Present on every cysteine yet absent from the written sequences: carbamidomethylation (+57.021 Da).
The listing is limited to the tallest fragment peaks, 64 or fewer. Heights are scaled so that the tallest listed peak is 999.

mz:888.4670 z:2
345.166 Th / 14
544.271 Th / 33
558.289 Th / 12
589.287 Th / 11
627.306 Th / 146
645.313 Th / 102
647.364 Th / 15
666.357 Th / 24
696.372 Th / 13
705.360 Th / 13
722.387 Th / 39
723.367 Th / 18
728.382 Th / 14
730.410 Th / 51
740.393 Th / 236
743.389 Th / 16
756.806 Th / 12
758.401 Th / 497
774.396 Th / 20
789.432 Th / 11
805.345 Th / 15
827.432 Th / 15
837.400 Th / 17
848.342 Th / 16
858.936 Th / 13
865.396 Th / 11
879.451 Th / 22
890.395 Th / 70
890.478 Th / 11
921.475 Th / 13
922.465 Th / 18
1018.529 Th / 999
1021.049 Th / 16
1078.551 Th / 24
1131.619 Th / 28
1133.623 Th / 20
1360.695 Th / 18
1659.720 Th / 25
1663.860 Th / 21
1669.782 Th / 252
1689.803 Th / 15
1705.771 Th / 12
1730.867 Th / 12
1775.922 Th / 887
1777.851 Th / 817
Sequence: ISSQQTIPPSAK[+86.0368]YGGR (confidence 0.40)
Observed mass: 1774.919 Da
Labelled peaks: y5 (666.357) | y8 (921.475) | y9 (1018.529) | y10 (1131.619) | b5 (544.271) | b6 (645.313) | b7 (758.401) | b6-H2O (627.306) | b7-H2O (740.393) | a7 (730.410) | p-H2O 2+ (879.451) | p (1775.922)

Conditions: Species of origin: Mus musculus. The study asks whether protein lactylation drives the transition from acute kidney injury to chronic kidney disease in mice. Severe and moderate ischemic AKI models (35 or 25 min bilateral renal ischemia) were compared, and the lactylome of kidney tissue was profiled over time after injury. Sample conditions: material: kidney. The digesting enzyme was trypsin. The instrument was timsTOF Pro. These are deconvoluted peaks, so an ion of higher charge, the precursor included, can appear at its 1+ m/z.